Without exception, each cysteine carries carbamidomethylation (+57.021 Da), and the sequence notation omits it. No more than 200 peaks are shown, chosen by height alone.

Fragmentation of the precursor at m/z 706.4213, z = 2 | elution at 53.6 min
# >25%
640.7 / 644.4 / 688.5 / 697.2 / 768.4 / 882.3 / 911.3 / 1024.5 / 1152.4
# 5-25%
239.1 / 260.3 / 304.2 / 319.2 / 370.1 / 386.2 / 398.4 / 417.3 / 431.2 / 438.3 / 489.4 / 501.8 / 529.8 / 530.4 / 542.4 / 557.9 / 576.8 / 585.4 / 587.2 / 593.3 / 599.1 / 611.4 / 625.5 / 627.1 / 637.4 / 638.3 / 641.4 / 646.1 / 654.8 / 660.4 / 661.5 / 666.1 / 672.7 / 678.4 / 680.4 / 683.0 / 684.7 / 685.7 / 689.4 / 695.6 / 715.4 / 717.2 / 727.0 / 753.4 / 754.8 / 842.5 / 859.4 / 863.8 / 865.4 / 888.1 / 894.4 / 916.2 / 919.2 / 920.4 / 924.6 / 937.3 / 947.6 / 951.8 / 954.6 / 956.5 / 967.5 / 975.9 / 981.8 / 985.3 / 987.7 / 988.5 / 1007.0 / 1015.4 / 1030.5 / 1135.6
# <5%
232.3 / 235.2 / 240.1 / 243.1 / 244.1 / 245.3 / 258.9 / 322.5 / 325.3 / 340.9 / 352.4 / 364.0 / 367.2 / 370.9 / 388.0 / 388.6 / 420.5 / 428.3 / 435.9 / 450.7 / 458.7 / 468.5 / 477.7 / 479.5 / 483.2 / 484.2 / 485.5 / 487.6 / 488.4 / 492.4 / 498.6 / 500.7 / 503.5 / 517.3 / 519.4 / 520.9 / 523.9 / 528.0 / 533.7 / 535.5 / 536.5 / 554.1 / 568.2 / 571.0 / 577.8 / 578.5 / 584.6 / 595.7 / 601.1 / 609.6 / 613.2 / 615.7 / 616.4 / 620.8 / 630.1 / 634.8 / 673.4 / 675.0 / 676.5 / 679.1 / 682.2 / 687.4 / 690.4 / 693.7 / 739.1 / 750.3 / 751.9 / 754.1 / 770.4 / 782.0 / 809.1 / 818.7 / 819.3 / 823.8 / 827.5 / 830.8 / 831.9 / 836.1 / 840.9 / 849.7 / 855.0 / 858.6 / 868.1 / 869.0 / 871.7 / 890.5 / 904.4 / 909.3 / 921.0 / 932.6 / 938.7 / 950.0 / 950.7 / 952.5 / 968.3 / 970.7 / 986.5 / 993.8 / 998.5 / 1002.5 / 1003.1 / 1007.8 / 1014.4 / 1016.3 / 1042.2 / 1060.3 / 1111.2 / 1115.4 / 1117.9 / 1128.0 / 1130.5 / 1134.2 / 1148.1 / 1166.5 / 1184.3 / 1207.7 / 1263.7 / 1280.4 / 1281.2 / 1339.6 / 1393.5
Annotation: 260.3 = y2 +QL, 768.4 = y7, 882.3 = y8 +N, 431.2 = b4, 530.4 = b5 +V, 644.4 = b6 +N, 715.4 = b7 +A, 911.3 = b9 +PV, 1024.5 = b10 +L, 1152.4 = b11 +Q, 680.4 = y6-NH3, 865.4 = y8-NH3, 894.4 = b9-NH3, 1135.6 = b11-NH3
Match: ILGFVNAPVLQQL
Confidence in the match: confident, 99%
Theoretical neutral mass: 1410.8235 Da
Backbone bonds with an ion: 7 of 12
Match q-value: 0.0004
Protein: Aminotransferase (aspC, A0A136WFX4)
Taxon: Anaerotignum neopropionicum
Measured neutral mass: 1410.828 Da
Peptide ends: one end was not made by the enzyme

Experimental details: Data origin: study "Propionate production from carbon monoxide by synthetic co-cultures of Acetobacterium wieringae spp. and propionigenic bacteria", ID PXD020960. Organisms in this study: Acetobacterium wieringae and Anaerotignum neopropionicum DSM 3847. Recorded for this sample: strain: Acetobacterium wieringae strain JM + Anaerotignum neopropionicum DSM 3847; material: cell pellet; treatment: carbon monoxide with 20 mM acetate; medium: basal medium with 1 mM formate, 0.1 g/L yeast extract, 20 mM acetate, CO/N2/CO2 (50:30:20) headspace; time: day 15; extract: SDS lysate, in-gel trypsin digest; fraction: gel slice 2. The enzyme used for digestion was trypsin. Acquired on LTQ Orbitrap with CID. Expect fragment mass errors of up to 0.5 m/z.